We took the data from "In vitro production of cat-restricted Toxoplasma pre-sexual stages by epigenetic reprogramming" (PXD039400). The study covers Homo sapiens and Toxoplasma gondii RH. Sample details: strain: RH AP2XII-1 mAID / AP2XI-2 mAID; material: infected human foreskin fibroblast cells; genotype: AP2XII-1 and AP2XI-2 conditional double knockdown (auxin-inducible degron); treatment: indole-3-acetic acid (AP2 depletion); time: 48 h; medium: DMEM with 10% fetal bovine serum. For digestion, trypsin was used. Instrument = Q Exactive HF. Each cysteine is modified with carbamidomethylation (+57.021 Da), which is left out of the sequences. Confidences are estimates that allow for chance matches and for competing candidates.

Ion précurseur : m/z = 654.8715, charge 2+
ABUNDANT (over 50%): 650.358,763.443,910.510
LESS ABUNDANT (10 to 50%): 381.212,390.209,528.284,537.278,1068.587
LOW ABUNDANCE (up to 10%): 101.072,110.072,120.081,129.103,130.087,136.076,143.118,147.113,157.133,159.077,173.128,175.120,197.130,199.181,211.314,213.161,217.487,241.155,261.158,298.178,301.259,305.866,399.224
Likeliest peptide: (+27.99)-VLGTFLLFGSAR (90%)
Elemental formula: C62H97N15O16
Calculated monoisotopic mass: 1307.7238 Da
Share of listed intensity explained: 93%
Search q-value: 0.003
Source protein: Lysine decarboxylase domain-containing protein (BN1205_060750, B9Q6L3)
Species: Toxoplasma gondii
Precursor neutral mass: 1307.728 Da
Stretches of unproven order: V1-L2, G9-A11
Peak assignments: 910.510 (y8), 763.443 (y7), 650.358 (y6), 1068.587 (y10), 537.278 (y5), 381.212 (b4-H2O), 528.284 (b5-H2O), 390.209 (y4), 175.120 (y1), 120.081 (F immonium), 298.178 (b3), 241.155 (b2), 399.224 (b4), 261.158 (internal-FL), 213.161 (a2), 159.077 (internal-GT)